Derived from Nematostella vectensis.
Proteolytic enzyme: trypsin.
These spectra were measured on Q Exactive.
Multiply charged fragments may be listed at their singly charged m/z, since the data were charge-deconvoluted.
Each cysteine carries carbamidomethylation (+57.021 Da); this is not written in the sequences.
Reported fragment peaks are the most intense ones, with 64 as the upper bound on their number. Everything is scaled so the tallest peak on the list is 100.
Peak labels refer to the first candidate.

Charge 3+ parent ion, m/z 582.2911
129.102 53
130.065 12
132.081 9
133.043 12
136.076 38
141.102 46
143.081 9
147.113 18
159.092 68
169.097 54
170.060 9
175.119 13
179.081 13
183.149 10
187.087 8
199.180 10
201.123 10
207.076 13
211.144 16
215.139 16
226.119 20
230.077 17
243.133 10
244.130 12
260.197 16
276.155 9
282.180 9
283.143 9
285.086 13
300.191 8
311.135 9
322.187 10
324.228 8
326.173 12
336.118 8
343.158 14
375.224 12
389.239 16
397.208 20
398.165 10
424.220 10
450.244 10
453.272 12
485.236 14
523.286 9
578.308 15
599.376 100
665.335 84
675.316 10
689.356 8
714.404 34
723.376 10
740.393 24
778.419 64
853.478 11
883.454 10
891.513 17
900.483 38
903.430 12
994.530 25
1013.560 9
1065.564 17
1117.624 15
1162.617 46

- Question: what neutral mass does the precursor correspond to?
  The calculation (m/z − 1.00728) × 3 returns 1743.851 Da.

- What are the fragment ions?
  y1 at 147.113; y2 at 276.155; y3 at 389.239; y5 at 599.376; y5++ at 300.191; y6 at 714.404; y7 at 900.483; y8 at 1013.560; b2 at 143.081; b5 at 485.236; y1-H2O at 129.102; y7-NH3 at 883.454; internal-PLL at 324.228; internal-DPL at 326.173; internal-DNL at 343.158; internal-PLLE at 453.272; imm. C(cam) at 133.043; imm. W at 159.092

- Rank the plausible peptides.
  AADNLSCLWDPLLEK
ID confidence: 0.99

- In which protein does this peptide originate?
  Uncharacterized protein (NEMVEDRAFT_v1g247874, A7SX05), residues 225 to 239.